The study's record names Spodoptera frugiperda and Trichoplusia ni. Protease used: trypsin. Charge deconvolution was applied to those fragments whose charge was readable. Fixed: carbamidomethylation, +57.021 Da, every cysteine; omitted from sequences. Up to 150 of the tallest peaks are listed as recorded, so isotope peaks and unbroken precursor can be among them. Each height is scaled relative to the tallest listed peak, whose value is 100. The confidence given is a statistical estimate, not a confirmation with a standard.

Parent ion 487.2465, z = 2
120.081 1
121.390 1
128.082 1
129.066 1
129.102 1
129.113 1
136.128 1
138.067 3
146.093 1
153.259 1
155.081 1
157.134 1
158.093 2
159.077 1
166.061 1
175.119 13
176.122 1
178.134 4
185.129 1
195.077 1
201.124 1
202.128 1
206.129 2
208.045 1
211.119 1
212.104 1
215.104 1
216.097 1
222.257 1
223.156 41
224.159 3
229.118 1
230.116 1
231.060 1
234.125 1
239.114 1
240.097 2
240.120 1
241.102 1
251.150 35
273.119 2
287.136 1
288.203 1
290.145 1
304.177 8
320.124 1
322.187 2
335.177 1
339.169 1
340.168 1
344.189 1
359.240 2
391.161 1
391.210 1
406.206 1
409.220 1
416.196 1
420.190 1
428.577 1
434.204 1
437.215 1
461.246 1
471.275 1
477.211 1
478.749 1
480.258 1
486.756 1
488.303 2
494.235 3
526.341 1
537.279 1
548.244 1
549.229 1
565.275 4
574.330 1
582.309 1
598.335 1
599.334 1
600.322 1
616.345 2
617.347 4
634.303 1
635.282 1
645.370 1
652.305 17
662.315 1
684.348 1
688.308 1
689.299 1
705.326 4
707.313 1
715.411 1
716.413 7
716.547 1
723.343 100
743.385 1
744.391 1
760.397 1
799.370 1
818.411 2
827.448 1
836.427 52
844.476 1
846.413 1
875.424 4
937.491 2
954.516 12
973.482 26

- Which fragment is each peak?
  - immonium F, 120.08
- AG internal, 129.07
- immonium R, 129.11
- LA-CO internal, 157.13
- y1-NH3, 158.09
- AS internal, 159.08
- y1, 175.12
- y1 13C, 176.12
- LA internal, 185.13
- ASA-H2O internal, 212.10
- SAG internal, 216.10
- a2, 223.16
- a2 13C, 224.16
- ASA internal, 230.12
- b2, 251.15
- y2-NH3, 273.12
- ASAG internal, 287.14
- y2, 290.15
- b3-H2O, 304.18
- GFD internal, 320.12
- b3, 322.19
- AGFD internal, 391.16
- b4-H2O, 391.21
- b4, 409.22
- y3-NH3, 420.19
- y3, 437.22
- y4-NH3, 477.21
- b5, 480.26
- y4, 494.24
- b6, 537.28
- y5-NH3, 548.24
- y5, 565.28
- y6-NH3, 635.28
- y6, 652.31
- b7, 684.35
- y7-H2O, 705.33
- y7, 723.34
- b8, 799.37
- y8-H2O, 818.41
- y8, 836.43
- p, 973.48

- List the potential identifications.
  HLASAGFDR
P(correct): 99%